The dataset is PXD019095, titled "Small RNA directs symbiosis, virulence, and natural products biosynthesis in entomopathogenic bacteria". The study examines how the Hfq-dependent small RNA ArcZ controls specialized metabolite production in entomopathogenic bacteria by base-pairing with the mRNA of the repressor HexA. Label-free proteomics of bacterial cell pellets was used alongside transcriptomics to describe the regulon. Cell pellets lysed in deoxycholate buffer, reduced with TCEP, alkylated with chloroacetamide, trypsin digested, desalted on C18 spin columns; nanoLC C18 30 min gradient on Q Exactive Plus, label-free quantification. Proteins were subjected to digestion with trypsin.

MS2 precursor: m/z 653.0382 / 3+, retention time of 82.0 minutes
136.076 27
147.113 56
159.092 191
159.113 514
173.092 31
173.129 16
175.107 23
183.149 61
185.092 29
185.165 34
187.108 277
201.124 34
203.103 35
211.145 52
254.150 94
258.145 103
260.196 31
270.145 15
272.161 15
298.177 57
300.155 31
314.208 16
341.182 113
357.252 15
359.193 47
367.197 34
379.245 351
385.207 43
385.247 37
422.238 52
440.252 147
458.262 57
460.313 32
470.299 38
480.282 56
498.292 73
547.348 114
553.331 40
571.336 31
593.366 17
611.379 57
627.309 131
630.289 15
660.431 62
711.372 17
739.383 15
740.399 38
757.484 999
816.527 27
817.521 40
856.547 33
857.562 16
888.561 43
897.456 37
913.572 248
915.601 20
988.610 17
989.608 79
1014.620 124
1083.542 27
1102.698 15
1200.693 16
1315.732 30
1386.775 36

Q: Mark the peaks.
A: 147.11: y1 +K; 260.20: y2 +L; 460.31: y4 +SL; 547.35: y5 +S; 660.43: y6 +L; 757.48: y7 +P; 379.25: y7 2+; 856.55: y8 +V; 913.57: y9 +G; 1014.62: y10 +T; 1200.69: y11 +W; 1315.73: y12 +D; 1386.78: y13 +A; 187.11: b2 +SV; 258.15: b3 +A; 359.19: b4 +T; 458.26: b5 +V; 341.18: b4-H2O; 440.25: b5-H2O; 553.33: b6-H2O; 1083.54: b11-H2O; 159.11: a2; 173.09: int. AT; 173.13: int. TV-CO; 183.15: int. PL-CO; 201.12: int. TV; 211.15: int. PL; 254.15: int. GVP; 272.16: int. VAT; 298.18: int. PLS; 300.16: int. IAD; 314.21: int. TVI; 385.21: int. PLSS; 385.25: int. ATVI; 498.29: int. PLSSL; 611.38: int. PLSSLL; 159.09: imm W; 857.56: y8 iso1

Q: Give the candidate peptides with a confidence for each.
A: SVATVIADWTGVPLSSLLK
Est. probability: 0.99

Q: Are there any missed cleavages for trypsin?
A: Zero missed sites.

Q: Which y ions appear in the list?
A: y1, y2, y4, y5, y6, y7, y8, y9, y10, y11, y12 and y13.

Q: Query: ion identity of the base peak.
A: m/z 757.484, ion y7, the last 7 residues (PLSSLLK), charge 1+.